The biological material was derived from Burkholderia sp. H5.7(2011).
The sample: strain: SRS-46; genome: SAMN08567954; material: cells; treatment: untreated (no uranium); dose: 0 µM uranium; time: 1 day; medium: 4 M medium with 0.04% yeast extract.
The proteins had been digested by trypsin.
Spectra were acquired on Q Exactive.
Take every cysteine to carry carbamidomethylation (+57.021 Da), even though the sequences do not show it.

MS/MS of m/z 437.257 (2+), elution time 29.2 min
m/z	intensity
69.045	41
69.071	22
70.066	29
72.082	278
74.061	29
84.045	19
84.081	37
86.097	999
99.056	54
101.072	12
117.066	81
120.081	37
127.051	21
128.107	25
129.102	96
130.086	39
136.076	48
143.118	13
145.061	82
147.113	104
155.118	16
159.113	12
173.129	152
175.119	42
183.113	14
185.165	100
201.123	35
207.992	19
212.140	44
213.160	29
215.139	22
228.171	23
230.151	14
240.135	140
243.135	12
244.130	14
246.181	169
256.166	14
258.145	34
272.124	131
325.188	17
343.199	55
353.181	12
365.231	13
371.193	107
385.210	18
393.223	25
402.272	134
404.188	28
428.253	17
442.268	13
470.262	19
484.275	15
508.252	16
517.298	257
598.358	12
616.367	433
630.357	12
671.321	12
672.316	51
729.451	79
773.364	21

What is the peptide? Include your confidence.
GSIVDGVVK
Assignment confidence: confident, 99%

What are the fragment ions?
72.08 Imm-V | 84.08 Imm-K-NH3 | 86.10 Imm-L/I | 117.07 a2 | 127.05 b2-H2O | 129.10 y1-H2O | 130.09 y1-NH3 | 145.06 b2 | 147.11 y1 | 173.13 int(SI-CO) | 183.11 int(SI-H2O) | 185.17 int(IV-CO) | 201.12 int(SI) | 213.16 int(IV) | 228.17 y2-H2O | 230.15 a3 | 240.14 b3-H2O | 246.18 y2 | 256.17 int(GVV) | 258.15 b3 | 272.12 int(VDG) | 365.23 y7 2+ | 371.19 int(VDGV) | 385.21 int(IVDG) | 402.27 y4 | 428.25 parent-H2O 2+ | 517.30 y5 | 598.36 y6-H2O | 616.37 y6 | 729.45 y7

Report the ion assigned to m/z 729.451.
You are looking at y7 at m/z 729.451, which corresponds to the last 7 residues (IVDGVVK), charge 1+.

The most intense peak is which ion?
The peak at m/z 86.097 comes from Imm-L/I, that is, the immonium ion of leucine or isoleucine.